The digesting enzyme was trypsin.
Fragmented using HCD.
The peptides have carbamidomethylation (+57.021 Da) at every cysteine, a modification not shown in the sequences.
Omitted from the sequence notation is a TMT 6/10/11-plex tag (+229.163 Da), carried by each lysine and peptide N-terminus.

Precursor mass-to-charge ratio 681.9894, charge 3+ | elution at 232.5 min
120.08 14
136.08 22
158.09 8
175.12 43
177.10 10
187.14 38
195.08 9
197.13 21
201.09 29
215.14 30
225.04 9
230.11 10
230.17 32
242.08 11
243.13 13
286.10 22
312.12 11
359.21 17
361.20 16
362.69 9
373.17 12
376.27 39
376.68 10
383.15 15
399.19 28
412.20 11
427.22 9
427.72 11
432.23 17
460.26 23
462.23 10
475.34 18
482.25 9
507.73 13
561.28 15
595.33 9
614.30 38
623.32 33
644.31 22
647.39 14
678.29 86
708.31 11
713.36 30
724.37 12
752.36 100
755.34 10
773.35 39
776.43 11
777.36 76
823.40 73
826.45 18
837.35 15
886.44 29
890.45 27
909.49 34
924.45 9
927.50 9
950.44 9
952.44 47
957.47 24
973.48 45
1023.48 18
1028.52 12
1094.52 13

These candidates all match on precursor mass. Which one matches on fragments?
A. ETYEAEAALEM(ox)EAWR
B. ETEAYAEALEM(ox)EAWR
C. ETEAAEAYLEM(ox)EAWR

The peptide is ETYEAEAALEM(ox)EAWR (A).

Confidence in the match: high
Explained peaks:
ion	m/z
y1	175.12
y2	361.20
y3	432.23
y4	561.28
y5	708.31
y6	837.35
y7	950.44
b1	359.21
b2	460.26
b3	623.32
b4	752.36
b5	823.40
b6	952.44
b7	1023.48
b8	1094.52
y1-NH3	158.09
y5-CH4SO	644.31
y6-CH4SO	773.35
y7-CH4SO	886.44
y8-CH4SO	957.47
y9-CH4SO	1028.52
a3	595.33
a4	724.37
a6	924.45
imm(Y)	136.08
intact tag	230.17